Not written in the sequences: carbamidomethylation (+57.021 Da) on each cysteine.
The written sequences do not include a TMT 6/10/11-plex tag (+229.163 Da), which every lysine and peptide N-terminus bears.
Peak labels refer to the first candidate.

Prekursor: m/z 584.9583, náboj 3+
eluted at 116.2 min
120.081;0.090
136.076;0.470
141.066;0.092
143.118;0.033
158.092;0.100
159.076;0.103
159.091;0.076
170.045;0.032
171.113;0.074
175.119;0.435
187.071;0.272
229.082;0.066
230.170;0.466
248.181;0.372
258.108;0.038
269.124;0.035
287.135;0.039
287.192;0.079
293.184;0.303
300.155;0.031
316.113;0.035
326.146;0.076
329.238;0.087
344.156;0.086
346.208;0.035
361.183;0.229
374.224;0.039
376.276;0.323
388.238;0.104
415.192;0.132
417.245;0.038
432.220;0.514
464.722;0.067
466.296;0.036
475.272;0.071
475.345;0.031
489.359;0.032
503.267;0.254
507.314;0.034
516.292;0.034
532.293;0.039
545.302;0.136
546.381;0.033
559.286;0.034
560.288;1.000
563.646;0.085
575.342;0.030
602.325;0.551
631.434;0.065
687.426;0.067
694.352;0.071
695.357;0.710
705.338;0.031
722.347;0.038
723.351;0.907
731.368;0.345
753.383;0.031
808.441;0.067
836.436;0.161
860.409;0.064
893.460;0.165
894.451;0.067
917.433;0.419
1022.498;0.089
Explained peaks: 175.119 (y1 +R), 361.183 (y3 +GE), 432.220 (y4 +A), 545.302 (y5 +I), 602.325 (y6 +G), 731.368 (y7 +E), 860.409 (y8 +E), 917.433 (y9 +G), 287.192 (b1 +G), 374.224 (b2 +S), 503.267 (b3 +E), 560.288 (b4 +G), 723.351 (b5 +Y), 836.436 (b6 +L), 893.460 (b7 +G), 1022.498 (b8 +E), 158.092 (y1-NH3), 287.135 (y2-NH3), 344.156 (y3-NH3), 415.192 (y4-NH3), 705.338 (b5-H2O), 475.272 (a3), 532.293 (a4), 695.357 (a5), 808.441 (a6), 143.118 (internal LG-CO), 159.076 (internal EG-CO), 171.113 (internal LG), 187.071 (internal EG), 258.108 (internal AGE), 300.155 (internal LGE), 316.113 (internal GEE), 136.076 (Imm-Y), 230.170 (tag ion)
ID: GSEGYLGEEGIAGER
Match probability: 99%
Elemental formula: C71[13C]4H118N19[15N]O28; Monoisotopic mass: 1751.8529 Da; Matched intensity: 77%; Cleavages seen: 13 of 14; Protein's organism: Homo sapiens

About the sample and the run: The biological source of the sample is Homo sapiens. Sample details: material: lung tissue; clinical group: never-smoker lung adenocarcinoma without EGFR or ALK alteration; extract: tryptic peptides, high-pH reversed-phase fraction, global proteome; fraction: 3. Proteins were digested with trypsin. Instrument: Q Exactive; fragmentation: HCD.